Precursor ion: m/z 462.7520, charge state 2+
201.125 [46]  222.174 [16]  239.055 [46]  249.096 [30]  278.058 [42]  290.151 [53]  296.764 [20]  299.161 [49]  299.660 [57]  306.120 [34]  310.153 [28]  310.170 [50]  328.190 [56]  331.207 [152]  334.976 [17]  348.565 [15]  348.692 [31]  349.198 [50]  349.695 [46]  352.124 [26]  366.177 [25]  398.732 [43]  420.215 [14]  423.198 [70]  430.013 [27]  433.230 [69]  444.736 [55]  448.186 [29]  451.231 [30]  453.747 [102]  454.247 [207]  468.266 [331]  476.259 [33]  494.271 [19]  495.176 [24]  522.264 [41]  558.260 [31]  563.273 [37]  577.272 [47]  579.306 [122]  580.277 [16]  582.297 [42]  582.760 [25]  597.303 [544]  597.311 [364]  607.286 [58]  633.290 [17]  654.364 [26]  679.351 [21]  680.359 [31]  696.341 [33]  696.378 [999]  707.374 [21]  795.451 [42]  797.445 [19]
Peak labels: y3+ (331.207), y4+ (468.266), y5+ (597.311), y5++ (299.161), y6+ (696.378), y6++ (348.692), y7+ (795.451), b3+ (328.190), y5-H2O+ (579.306), y5-NH3+ (580.277), y5-H2O++ (290.151), y6-NH3+ (679.351), b3-H2O+ (310.170), b6-H2O+ (633.290), a2+ (201.125), p-H2O++ (453.747), VEH internal (366.177), VEHG internal (423.198)
Peptide call: EVVEHGVR (90%)
Mods: none
Formula: C39H65N13O13
Error: +7.5 ppm
Bonds covered: 5 of 7
Precursor neutral mass: 923.489 Da
Order taken from the database: G6-R8

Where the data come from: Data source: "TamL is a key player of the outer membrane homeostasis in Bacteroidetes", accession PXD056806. Sample source (organism): Flavobacterium johnsoniae. Experimental condition: medium: CYE medium. The enzyme used for digestion was trypsin. Instrument | timsTOF Pro.